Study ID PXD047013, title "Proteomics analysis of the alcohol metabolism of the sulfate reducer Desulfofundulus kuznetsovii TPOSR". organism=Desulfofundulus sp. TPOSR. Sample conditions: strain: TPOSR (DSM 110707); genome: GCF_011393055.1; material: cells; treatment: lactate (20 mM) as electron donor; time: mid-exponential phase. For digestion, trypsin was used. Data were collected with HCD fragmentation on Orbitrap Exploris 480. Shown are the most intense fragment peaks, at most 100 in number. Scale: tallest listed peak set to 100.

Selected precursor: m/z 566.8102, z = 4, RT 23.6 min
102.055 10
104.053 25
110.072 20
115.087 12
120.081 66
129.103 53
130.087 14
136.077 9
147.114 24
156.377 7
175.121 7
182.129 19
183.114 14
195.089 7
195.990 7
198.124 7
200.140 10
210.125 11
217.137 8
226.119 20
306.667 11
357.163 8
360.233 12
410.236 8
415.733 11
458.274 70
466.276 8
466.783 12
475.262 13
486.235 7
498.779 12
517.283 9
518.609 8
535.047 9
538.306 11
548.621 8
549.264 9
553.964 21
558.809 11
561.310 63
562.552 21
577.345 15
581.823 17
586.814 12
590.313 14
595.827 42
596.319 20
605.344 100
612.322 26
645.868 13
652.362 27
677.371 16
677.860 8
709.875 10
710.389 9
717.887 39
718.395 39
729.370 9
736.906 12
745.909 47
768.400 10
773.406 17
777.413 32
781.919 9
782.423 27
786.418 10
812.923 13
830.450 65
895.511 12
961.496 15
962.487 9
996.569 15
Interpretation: RSTIFPQMIGHTLAVHDGRK
Estimated probability: 50%
Alternatives: RSTIFPQMIGHTIAVHDGRK 50%
These differ only by I and L, which have the same mass.
Neutral mass: 2263.212 Da
Peak annotations (first sequence):
104.053,imm. M
110.072,imm. H
120.081,imm. F
129.103,y1-H2O
130.087,y1-NH3
147.114,y1
195.089,internal GH
198.124,internal PQ-CO
226.119,internal PQ
306.667,y5++
360.233,y3
415.733,b7++
458.274,b4
475.262,y4
498.779,y9++
518.609,b14+++
553.964,y15+++
558.809,y10-NH3++
562.552,parent-NH3++++
577.345,a5
586.814,y11-H2O++
595.827,y11++
605.344,b5
612.322,y5
652.362,y12++
717.887,y13++
718.395,y13++ iso1
768.400,b14-H2O++
773.406,y14-NH3++
777.413,b14++
781.919,y14++
782.423,y7
830.450,b7
895.511,y8
961.496,b8
996.569,y9